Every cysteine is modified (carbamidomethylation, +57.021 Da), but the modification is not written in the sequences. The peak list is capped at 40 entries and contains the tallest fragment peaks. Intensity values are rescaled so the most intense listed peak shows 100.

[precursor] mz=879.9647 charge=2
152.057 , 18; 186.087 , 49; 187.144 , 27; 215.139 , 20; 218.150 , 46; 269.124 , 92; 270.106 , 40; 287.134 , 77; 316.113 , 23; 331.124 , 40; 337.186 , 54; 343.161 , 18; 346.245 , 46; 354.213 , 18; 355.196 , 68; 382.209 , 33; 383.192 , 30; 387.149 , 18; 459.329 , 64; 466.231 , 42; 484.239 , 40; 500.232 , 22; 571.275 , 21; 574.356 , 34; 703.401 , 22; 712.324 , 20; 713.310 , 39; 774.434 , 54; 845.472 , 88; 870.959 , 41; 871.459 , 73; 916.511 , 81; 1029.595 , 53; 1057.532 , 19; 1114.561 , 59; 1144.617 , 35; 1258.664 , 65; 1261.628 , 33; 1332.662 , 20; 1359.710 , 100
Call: QGTITNDLAAAEDLKAK
Posterior probability: 0.99
Modifications: none | Formula: C74H127N21O28 | Precursor error: -0.6 ppm | Bond coverage: 14 of 16 | Protein match: ATP synthase subunit b (atpF, Q5LNH1) | Taxon: Ruegeria pomeroyi
Fragment matches: 186.087 -> b(2), 187.144 -> int(TI-CO), 215.139 -> int(TI), 218.150 -> y(2), 269.124 -> b(3)-H2O, 270.106 -> b(3)-NH3, 287.134 -> b(3), 316.113 -> int(AED), 331.124 -> int(TND), 343.161 -> int(NDL), 346.245 -> y(3), 382.209 -> b(4)-H2O, 383.192 -> b(4)-NH3, 387.149 -> int(AAED), 459.329 -> y(4), 484.239 -> b(5)-NH3, 574.356 -> y(5), 703.401 -> y(6), 712.324 -> b(7)-H2O, 713.310 -> b(7)-NH3, 774.434 -> y(7), 845.472 -> y(8), 870.959 -> precursor-H2O++, 871.459 -> precursor-NH3++, 916.511 -> y(9), 1029.595 -> y(10), 1144.617 -> y(11), 1258.664 -> y(12), 1359.710 -> y(13)

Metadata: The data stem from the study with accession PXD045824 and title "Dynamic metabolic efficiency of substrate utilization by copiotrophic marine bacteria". Species in the dataset: Alteromonas macleodii and Ruegeria pomeroyi DSS-3. Experimental condition: strain: DSS-3; material: cells; medium: glucose + acetate. Peptides were generated by digestion with trypsin. The measurements were made on Orbitrap Fusion.